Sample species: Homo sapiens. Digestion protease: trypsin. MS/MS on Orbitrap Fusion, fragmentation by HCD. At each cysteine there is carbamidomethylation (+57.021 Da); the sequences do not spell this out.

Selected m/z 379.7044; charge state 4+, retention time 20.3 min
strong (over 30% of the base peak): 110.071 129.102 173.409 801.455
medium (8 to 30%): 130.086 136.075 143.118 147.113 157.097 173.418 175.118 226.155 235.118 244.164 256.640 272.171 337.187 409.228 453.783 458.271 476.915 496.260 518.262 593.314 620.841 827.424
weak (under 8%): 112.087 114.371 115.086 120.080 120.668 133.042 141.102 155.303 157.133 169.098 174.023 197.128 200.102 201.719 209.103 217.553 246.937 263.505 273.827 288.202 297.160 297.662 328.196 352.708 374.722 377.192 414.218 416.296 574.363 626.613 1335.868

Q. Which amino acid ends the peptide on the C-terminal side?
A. Arginine, written R.

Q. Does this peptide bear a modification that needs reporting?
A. Negative.

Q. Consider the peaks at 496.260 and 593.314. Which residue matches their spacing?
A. The gap equals 97.054 and corresponds to proline (P), which has a residue mass of 97.053.

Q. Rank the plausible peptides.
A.
1. AQLAPHAPHPSHPR [99%]

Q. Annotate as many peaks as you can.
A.
| m/z | ion |
|---|---|
| 110.071 | imm. H |
| 175.118 | y(1) |
| 593.314 | y(5) |
| 827.424 | y(7) |
| 272.171 | y(2) |
| 496.260 | y(4) |
| 518.262 | y(9)++ |
| 409.228 | y(3) |
| 414.218 | y(7)++ |
| 377.192 | internal APHA |
| 297.160 | y(5)++ |
| 200.102 | b(2) |
| 112.087 | imm. R-NH3 |

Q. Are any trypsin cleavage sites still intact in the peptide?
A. Count: 0.

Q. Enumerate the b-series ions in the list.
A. b2.

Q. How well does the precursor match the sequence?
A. Against the calculated m/z of 379.7036, the error is +2.0 ppm.